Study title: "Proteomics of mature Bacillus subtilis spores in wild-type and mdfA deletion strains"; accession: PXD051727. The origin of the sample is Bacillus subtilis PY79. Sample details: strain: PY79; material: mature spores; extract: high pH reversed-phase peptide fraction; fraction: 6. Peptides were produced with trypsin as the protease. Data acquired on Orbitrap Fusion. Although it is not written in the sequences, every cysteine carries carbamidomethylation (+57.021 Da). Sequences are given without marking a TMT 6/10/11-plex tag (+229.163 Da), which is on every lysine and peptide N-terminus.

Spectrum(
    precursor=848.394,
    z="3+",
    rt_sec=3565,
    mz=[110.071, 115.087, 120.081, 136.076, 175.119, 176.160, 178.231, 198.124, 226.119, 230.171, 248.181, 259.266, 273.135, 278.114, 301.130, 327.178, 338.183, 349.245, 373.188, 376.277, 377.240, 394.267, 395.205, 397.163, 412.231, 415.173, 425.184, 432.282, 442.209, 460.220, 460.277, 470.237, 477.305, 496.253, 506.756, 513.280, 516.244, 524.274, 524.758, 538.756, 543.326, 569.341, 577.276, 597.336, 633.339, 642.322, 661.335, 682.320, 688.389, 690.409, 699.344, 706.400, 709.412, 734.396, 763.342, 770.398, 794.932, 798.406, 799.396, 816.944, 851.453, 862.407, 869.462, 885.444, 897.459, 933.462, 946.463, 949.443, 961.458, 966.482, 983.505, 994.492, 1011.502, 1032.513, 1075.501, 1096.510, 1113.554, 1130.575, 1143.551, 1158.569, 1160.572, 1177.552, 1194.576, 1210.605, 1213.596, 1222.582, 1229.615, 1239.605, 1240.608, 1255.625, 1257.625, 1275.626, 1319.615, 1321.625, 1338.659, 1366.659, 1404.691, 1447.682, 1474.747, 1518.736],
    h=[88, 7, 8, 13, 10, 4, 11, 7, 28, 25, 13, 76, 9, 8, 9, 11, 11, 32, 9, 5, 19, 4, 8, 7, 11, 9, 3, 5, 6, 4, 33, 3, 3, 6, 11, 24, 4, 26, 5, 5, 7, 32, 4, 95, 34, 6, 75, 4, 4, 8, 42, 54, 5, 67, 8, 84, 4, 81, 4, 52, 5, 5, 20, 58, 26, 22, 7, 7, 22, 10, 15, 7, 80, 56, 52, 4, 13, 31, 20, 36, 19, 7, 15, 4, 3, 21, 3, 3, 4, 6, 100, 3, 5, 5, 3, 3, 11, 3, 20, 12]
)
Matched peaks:
1257.625 y_12-CH4SO
597.336 b_3-CH4SO
110.071 imm H
1011.502 b_6-CH4SO
661.335 b_3
734.396 b_4-CH4SO
885.444 y_9-CH4SO
1032.513 y_10-CH4SO
1075.501 b_6
699.344 y_7-CH4SO
1158.569 b_7-CH4SO
633.339 a_3
460.277 b_2-CH4SO
349.245 a_1
524.274 b_2
897.459 b_5-CH4SO
230.171 intact tag
513.280 y_5-CH4SO
961.458 b_5
933.462 a_5
377.240 b_1
1160.572 y_11-CH4SO
136.076 imm Y
1518.736 y_14-CH4SO
412.231 y_4-CH4SO
1404.691 y_13-CH4SO
175.119 y_1
415.173 internal HYN
373.188 internal FPQ
120.081 imm F
763.342 y_7
949.443 y_9
1255.625 b_8-CH4SO
642.322 y_6-CH4SO
1319.615 b_8
1321.625 y_12
862.407 y_8
577.276 y_5
460.220 internal PQFS
1096.510 y_10
1447.682 b_9
425.184 internal YNF
Interpretation: FM(ox)HHYNFPQFSVGETGPM(ox)R (99%)
PTMs: oxidation on M2 and oxidation on M18 | Formula: C112[13C]4H164N29[15N]O31S2 | Theoretical neutral mass: 2542.1725 Da | Bond coverage: 13 of 18 | Measured neutral mass: 2542.160 Da | Order not fixed by the main ion series: H4-Y5, G13-E14, T15-M18